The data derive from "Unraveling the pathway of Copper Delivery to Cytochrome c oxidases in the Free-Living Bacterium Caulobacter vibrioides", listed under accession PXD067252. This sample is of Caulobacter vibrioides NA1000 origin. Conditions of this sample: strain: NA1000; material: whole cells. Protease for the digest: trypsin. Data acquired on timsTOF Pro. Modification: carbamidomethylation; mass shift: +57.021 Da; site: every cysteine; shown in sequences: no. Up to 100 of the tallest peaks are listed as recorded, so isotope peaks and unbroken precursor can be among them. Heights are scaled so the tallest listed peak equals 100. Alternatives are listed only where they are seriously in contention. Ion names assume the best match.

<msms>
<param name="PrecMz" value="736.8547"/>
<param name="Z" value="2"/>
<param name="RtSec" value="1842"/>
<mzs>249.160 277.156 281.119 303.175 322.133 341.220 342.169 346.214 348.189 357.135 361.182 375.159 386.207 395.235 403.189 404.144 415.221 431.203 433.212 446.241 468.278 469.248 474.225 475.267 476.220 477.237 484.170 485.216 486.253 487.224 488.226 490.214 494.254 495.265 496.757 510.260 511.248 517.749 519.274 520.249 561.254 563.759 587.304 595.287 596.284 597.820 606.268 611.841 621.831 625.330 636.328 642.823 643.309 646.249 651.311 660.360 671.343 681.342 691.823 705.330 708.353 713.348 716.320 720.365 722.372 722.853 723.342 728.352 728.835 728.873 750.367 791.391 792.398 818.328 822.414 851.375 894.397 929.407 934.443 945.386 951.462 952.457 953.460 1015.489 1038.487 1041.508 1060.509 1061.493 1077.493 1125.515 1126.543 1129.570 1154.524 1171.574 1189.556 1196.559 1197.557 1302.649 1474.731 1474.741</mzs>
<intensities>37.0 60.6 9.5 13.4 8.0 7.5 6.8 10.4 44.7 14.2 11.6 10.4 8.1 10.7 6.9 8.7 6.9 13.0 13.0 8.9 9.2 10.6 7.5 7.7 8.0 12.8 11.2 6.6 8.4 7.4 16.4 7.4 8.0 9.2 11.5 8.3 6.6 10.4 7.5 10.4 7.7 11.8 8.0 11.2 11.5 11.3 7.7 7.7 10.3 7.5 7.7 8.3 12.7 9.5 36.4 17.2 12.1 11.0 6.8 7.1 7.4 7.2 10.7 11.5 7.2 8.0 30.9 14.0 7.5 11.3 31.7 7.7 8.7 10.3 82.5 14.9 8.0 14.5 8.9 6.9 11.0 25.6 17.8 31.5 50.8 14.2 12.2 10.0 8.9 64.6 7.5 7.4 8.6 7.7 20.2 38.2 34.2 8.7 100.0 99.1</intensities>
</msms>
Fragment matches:
| m/z | ion |
|---|---|
| 361.182 | y3 |
| 723.342 | y6 |
| 822.414 | y7 |
| 951.462 | y8 |
| 1038.487 | y9 |
| 1125.515 | y10 |
| 1196.559 | y11 |
| 277.156 | b2 |
| 348.189 | b3 |
| 651.311 | b6 |
| 750.367 | b7 |
| 705.330 | y6-H2O |
| 403.189 | y7-NH3++ |
| 934.443 | y8-NH3 |
| 249.160 | a2 |
| 722.372 | a7 |
| 728.352 | precursor-NH3++ |
| 1197.557 | y11 13C |
Peptide call: YLASSEVSQFGER - very strong
Modified residues: none | Chemical formula: C64H97N17O23 | Precursor mass error: +0.4 ppm | Matched intensity: 36% | Bond coverage: 7 of 12 | Protein's organism: Caulobacter vibrioides | Precursor neutral mass: 1471.695 Da